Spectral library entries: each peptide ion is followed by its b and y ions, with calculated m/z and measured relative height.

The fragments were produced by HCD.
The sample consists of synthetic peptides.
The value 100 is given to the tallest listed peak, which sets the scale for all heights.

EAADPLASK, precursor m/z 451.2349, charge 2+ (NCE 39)
147.113/25 "y1"
201.087/10 "b2"
234.145/54 "y2"
258.163/23 "y5^2+"
272.124/1 "b3"
305.182/79 "y3"
418.266/26 "y4"
515.319/100 "y5"
630.346/9 "y6"
701.383/6 "y7"
772.420/1 "y8"

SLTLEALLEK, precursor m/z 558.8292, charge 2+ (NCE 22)
147.113/4 "y1"
201.123/58 "b2"
276.155/6 "y2"
302.171/24 "b3"
389.239/8 "y3"
408.247/1 "y7^2+"
415.255/4 "b4"
458.771/34 "y8^2+"
502.324/7 "y4"
515.313/3 "y9^2+"
544.298/4 "b5"
573.361/16 "y5"
615.335/3 "b6"
702.403/42 "y6"
728.419/2 "b7"
815.487/32 "y7"
841.503/1 "b8"
916.535/100 "y8"
970.546/1 "b9"

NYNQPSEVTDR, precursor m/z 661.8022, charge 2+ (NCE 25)
175.119/3 "y1"
278.114/32 "b2"
290.146/2 "y2"
391.194/6 "y3"
392.156/9 "b3"
402.198/3 "y7^2+"
466.228/2 "y8^2+"
490.262/5 "y4"
520.215/23 "b4"
523.249/7 "y9^2+"
604.781/4 "y10^2+"
619.305/2 "y5"
706.337/4 "y6"
803.389/100 "y7"
931.448/18 "y8"
1045.491/32 "y9"

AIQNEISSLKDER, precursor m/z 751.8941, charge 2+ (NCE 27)
175.119/10 "y1"
185.128/14 "b2"
304.162/100 "y2"
313.187/21 "b3"
419.188/16 "y3"
427.230/8 "b4"
547.283/11 "y4"
556.273/32 "b5"
595.804/14 "y10^2+"
659.833/89 "y11^2+"
669.357/9 "b6"
716.376/11 "y12^2+"
747.400/21 "y6"
756.389/2 "b7"
834.432/76 "y7"
947.516/55 "y8"
1076.558/19 "y9"
1190.601/45 "y10"
1199.627/56 "b11"
1318.660/11 "y11"
1328.669/6 "b12"

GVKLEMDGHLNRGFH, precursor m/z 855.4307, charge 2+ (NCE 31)
156.077/76 "y1"
157.097/7 "b2"
285.192/18 "b3"
303.145/8 "y2"
360.167/11 "y3"
398.276/63 "b4"
516.268/10 "y4"
527.319/29 "b5"
630.311/33 "y5"
658.359/9 "b6"
713.338/30 "y12^2+"
743.395/28 "y6"
773.386/33 "b7"
777.386/53 "y13^2+"
777.896/96 "b14^2+"
830.408/7 "b8"
880.454/20 "y7"
937.475/100 "y8"
967.467/11 "b9"
1052.502/40 "y9"
1080.551/10 "b10"
1183.542/52 "y10"
1312.585/56 "y11"
1425.669/33 "y12"
1554.785/12 "b14"

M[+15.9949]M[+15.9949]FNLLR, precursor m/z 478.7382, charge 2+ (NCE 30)
175.119/27 "y1"
288.203/20 "y2"
295.078/14 "b2"
401.287/17 "y3"
405.221/14 "y6^2+"
442.146/2 "b3"
515.330/46 "y4"
556.189/1 "b4"
662.398/100 "y5"
669.273/2 "b5"
809.434/10 "y6"

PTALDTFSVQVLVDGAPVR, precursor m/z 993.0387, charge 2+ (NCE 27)
175.119/5 "y1"
199.108/12 "b2"
270.145/37 "b3"
371.240/38 "y3"
383.229/26 "b4"
498.256/58 "b5"
499.299/52 "y5"
599.304/18 "b6"
614.326/49 "y6"
713.394/32 "y7"
746.372/22 "b7"
826.478/63 "y8"
833.404/12 "b8"
925.547/42 "y9"
932.472/11 "b9"
1053.605/88 "y10"
1060.531/14 "b10"
1152.674/42 "y11"
1159.599/22 "b11"
1239.706/100 "y12"
1272.683/12 "b12"
1371.752/8 "b13"
1386.774/58 "y13"
1486.779/11 "b14"
1487.822/49 "y14"
1602.849/57 "y15"
1614.837/3 "b16"
1715.933/17 "y16"
1786.970/8 "y17"

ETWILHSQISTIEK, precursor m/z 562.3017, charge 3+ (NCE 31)
147.113/20 "y1"
231.098/12 "b2"
276.155/22 "y2"
345.705/1 "y6^2+"
389.239/8 "y3"
417.177/2 "b3"
490.287/13 "y4"
521.780/92 "y9^2+"
554.793/1 "b9^2+"
577.319/43 "y5"
578.322/100 "y10^2+"
634.864/61 "y11^2+"
690.403/23 "y6"
727.904/46 "y12^2+"
778.428/6 "y13^2+"
818.462/11 "y7"
905.494/76 "y8"
1042.553/18 "y9"
1155.637/11 "y10"

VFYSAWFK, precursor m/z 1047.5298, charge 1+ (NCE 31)
147.113/14 "y1"
247.144/66 "b2"
294.181/83 "y2"
410.207/28 "b3"
480.261/100 "y3"
497.239/13 "b4"
551.298/39 "y4"
568.277/33 "b5"
638.330/33 "y5"
754.356/36 "b6"
801.393/38 "y6"
901.424/12 "b7"
948.461/14 "y7"

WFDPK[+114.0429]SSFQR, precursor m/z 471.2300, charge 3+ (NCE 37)
175.119/20 "y1"
303.178/10 "y2"
334.155/2 "b2"
433.728/2 "y6^2+"
449.182/5 "b3"
450.246/17 "y3"
482.254/35 "y7^2+"
537.278/32 "y4"
546.235/6 "b4"
624.310/100 "y5"
866.448/15 "y6"
963.501/8 "y7"

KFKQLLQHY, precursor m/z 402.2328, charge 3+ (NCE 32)
182.081/24 "y1"
202.636/2 "b3^2+"
276.171/30 "b2"
280.645/2 "y4^2+"
319.140/100 "y2"
323.208/1 "b5^2+"
379.750/2 "b6^2+"
447.199/13 "y3"
465.264/9 "y7^2+"
532.324/5 "b4"
538.798/5 "y8^2+"
560.283/30 "y4"
645.408/5 "b5"
673.367/19 "y5"
801.425/9 "y6"
886.551/2 "b7"
929.520/2 "y7"